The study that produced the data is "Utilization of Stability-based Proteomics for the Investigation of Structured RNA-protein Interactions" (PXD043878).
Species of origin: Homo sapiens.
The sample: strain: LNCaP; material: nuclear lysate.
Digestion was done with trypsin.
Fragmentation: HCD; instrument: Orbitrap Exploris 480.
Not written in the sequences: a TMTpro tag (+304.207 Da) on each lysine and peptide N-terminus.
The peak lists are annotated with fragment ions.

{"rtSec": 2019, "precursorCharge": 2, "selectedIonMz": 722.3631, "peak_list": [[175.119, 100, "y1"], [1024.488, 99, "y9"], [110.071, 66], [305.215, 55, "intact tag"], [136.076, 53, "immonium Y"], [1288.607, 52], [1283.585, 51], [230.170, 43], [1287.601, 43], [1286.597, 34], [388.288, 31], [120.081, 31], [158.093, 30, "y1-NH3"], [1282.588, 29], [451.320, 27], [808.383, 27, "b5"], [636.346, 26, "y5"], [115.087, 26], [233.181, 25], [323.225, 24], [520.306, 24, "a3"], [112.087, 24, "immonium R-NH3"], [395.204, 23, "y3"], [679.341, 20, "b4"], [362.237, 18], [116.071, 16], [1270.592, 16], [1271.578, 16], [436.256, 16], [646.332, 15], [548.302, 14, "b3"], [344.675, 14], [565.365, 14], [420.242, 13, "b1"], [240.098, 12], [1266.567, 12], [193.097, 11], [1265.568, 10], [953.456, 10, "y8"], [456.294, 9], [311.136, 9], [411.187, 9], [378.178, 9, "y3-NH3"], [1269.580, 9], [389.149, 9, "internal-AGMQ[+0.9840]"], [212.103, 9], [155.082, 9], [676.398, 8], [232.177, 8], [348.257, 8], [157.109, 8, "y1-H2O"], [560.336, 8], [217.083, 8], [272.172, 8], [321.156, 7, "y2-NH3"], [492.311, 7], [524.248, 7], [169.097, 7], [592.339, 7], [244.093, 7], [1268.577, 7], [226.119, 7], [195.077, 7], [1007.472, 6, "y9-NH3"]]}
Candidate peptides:
1) DAGMQ[+0.9840]LQGYR (fairly high, 95%)
Error: -2.2 ppm
Explained intensity: 41%
Bonds covered: 7 of 9
Residues whose order the peaks leave open: L6-Q7, G8-Y9